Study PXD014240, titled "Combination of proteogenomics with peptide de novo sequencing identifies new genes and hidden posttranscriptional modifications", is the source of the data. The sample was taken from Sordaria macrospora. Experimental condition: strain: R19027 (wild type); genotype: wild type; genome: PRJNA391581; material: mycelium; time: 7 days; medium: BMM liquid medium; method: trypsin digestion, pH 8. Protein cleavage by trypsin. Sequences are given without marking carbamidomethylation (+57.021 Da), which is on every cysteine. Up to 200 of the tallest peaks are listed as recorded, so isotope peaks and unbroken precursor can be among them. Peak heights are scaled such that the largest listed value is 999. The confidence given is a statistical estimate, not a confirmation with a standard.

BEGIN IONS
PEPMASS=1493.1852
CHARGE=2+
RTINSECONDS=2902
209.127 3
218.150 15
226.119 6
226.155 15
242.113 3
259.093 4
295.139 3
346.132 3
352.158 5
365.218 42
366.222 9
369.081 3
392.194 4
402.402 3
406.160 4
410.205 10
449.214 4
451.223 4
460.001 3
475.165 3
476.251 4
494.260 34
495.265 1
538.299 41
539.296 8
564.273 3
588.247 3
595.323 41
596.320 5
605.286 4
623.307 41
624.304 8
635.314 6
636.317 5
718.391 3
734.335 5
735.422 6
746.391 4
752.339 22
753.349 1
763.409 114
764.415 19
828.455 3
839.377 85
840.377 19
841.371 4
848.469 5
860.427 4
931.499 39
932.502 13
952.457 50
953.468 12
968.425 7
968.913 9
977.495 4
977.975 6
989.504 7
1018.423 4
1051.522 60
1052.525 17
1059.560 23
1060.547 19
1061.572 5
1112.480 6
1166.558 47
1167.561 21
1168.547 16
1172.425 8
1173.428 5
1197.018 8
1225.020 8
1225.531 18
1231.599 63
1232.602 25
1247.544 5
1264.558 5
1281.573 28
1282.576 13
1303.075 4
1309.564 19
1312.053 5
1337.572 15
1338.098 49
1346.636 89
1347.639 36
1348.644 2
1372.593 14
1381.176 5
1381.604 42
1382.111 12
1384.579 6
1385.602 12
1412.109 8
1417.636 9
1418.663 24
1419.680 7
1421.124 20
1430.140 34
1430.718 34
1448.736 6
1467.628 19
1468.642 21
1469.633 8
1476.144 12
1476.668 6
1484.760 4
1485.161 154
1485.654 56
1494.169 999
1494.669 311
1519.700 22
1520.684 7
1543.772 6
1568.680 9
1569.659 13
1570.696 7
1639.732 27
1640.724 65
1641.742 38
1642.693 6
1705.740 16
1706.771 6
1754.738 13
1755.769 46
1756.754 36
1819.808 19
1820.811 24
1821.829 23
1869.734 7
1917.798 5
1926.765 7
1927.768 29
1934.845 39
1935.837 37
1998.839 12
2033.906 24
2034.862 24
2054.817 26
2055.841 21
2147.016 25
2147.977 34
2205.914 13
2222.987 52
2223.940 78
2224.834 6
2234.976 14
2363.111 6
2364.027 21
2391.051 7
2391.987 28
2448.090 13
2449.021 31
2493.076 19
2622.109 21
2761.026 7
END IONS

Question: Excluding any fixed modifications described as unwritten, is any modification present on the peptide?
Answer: No reportable modification.

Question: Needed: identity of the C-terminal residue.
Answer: Lysine (K).

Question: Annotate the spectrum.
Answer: 218.150: y2+, 365.218: y3+, 494.260: y4+, 623.307: y5+, 752.339: y6+, 839.377: y7+, 952.457: y8+, 1051.522: y9+, 1166.558: y10+, 1281.573: y11+, 1467.628: y13+, 1568.680: y14+, 1639.732: y15+, 1754.738: y16+, 2222.987: y22+, 2391.051: y24+, 2448.090: y25+, 226.155: b2+, 538.299: b6+, 595.323: b7+, 763.409: b9+, 931.499: b11+, 1059.560: b13+, 1231.599: b15+, 1346.636: b16+, 1819.808: b21+, 1934.845: b22+, 2033.906: b23+, 2147.016: b24+, 2363.111: b26+, 476.251: y4-H2O+, 605.286: y5-H2O+, 734.335: y6-H2O+, 1264.558: y11-NH3+, 2205.914: y22-NH3+, 209.127: b2-NH3+, 746.391: b9-NH3+, 1917.798: b22-NH3+, 226.119: internal GPA, 242.113: internal PSG, 259.093: internal EE, 406.160: internal EEF, 410.205: internal PSGPA, 475.165: internal SEEE, 366.222: y3+ M+1, 495.265: y4+ M+1, 753.349: y6+ M+1, 764.415: b9+ M+1, 840.377: y7+ M+1, 932.502: b11+ M+1, 953.468: y8+ M+1, 1052.525: y9+ M+1, 1167.561: y10+ M+1, 1232.602: b15+ M+1, 1282.576: y11+ M+1, 1347.639: b16+ M+1, 1348.644: b16+ M+2, 1468.642: y13+ M+1, 1469.633: y13+ M+2, 1820.811: b21+ M+1, 1821.829: b21+ M+2, 1935.837: b22+ M+1

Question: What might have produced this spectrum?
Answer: {"KPSGPAGPAPAGAGDDATGEDDVLSEEEFAK": "99%"}

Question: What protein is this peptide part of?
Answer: PEX19 protein (SMACR_05585, A0A8S8ZGQ8), residues 57 to 87.

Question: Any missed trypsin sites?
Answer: There are none.